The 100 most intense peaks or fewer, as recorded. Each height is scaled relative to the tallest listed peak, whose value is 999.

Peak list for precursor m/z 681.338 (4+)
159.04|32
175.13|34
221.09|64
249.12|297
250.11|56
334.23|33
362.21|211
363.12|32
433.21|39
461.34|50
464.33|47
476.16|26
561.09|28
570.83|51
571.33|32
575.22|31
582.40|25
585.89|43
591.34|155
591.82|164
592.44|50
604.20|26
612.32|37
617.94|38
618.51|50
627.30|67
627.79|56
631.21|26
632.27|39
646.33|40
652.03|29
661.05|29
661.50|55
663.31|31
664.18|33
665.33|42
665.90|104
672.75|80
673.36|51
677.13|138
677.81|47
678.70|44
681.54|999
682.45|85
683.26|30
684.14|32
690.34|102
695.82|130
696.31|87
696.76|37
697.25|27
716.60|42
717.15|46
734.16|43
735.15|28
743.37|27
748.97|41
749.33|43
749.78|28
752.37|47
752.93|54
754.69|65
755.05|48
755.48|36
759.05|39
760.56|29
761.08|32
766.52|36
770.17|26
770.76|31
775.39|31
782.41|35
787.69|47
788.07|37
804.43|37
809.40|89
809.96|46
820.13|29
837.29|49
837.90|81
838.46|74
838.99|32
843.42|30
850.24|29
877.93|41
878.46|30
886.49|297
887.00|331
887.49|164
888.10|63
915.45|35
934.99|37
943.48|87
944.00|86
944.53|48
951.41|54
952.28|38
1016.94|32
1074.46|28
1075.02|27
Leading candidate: (pyro)-QHIVNDM(ox)NPGNLHLFINAYNSRR
Confidence in the match: 0.99
Mods: cyclisation to pyroglutamate on the N-terminus and oxidation on M7
Molecular formula: C118H180N38O35S
Matched intensity: 31%
Bonds covered: 12 of 22
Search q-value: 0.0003
From protein: Protein NDRG1 (NDRG1, Q92597)
Precursor neutral mass: 2721.323 Da
Order not shown by the fragments: Q1-H2, G10-N11, H13-N17, A18-R22
Peak assignments: 175.13 [y1]; 221.09 [a2]; 249.12 [b2]; 334.23 [a3]; 362.21 [b3]; 363.12 [b3 M+1]; 461.34 [b4]; 476.16 [b8(2+)]; 575.22 [b5]; 591.34 [y15(3+)]; 677.13 [precursor-18(4+)]; 690.34 [b6]; 695.82 [y11(2+)]; 752.37 [y12(2+)]; 766.52 [y6]; 809.40 [y13(2+) or a7]; 837.29 [b7]; 837.90 [y14(2+)]; 886.49 [y15(2+)]; 943.48 [y16(2+)]; 951.41 [b8]; 952.28 [b8 M+1]; 1016.94 [y17(2+)]; 1074.46 [y18(2+)]

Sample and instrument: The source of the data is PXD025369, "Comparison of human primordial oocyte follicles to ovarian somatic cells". In terms of species, the sample is from Homo sapiens. Guanidine hydrochloride lysis, LysC/trypsin digestion, C18 desalting; label-free DDA on EASY-nLC 1200 with 50-cm C18 column coupled to Orbitrap Eclipse, HCD fragmentation with ion trap detection. Peptides were produced with trypsin as the protease. Note that the data were acquired on Orbitrap Eclipse with HCD fragmentation. MS2 resolution: low (0.5 m/z tolerance).